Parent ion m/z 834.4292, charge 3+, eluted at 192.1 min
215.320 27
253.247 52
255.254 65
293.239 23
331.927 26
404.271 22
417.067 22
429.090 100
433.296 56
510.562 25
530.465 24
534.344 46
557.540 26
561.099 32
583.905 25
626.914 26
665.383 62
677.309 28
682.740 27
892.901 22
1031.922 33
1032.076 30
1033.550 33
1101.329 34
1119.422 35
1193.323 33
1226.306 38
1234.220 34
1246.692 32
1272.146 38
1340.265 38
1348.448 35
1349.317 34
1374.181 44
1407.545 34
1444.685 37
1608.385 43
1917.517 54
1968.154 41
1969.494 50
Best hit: (+229.16)-ADC(+57.02)TISMSDTDLLALMTGK(+229.16)
Probability: 60%
Observed mass: 2500.266 Da
Marked peaks:
ion	m/z
y(4)	665.383
y(2)	433.296
y(3)	534.344
b(4)	677.309

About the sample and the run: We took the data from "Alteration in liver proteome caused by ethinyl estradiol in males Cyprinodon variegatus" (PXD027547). Derived from Cyprinodon variegatus. The protease used was trypsin. Instrument for these spectra: LTQ Orbitrap Elite.